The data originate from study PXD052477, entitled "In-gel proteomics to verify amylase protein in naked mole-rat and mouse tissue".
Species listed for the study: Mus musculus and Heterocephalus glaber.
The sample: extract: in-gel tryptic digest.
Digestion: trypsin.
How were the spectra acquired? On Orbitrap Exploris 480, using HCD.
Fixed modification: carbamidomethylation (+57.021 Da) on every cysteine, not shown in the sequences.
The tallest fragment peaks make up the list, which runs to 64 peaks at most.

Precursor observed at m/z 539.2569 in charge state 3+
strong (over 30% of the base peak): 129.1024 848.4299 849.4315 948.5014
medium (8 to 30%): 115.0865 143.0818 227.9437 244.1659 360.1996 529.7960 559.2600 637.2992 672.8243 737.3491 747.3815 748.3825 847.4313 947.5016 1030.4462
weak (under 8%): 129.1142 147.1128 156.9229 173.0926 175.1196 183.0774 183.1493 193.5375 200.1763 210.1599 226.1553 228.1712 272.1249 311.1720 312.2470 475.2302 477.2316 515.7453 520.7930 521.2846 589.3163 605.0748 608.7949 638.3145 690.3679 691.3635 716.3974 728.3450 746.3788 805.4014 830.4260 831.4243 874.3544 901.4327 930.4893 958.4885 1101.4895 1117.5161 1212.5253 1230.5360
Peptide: AAEAGVSEGREEGEPK, near certain
Elemental formula: C65H106N20O28
Error: +0.2 ppm
Intensity explained: 32%
Bonds covered: 9 of 15
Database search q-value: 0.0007
Organism: Heterocephalus glaber
Observed mass: 1614.749 Da
Residues whose order the peaks leave open: G9-E14
Peak identities:
y1-H2O: 129.1024
y2: 244.1659
y13++: 672.8243
y12++: 637.2992
y10++: 559.2600
b2: 143.0818
a2: 115.0865
y14++: 737.3491
y10: 1117.5161
b3: 272.1249
y14-H2O++: 728.3450
y2-H2O: 226.1553
immonium R: 129.1142
y9++: 515.7453
y11++: 608.7949
y1: 147.1128
y8: 901.4327
Likely also present: KVTGTLDANR, charge 2, m/z 537.80; its peaks: y1 175.1196, b2 228.1712, y3 360.1996, y4 475.2302, y7 746.3788, y8 847.4313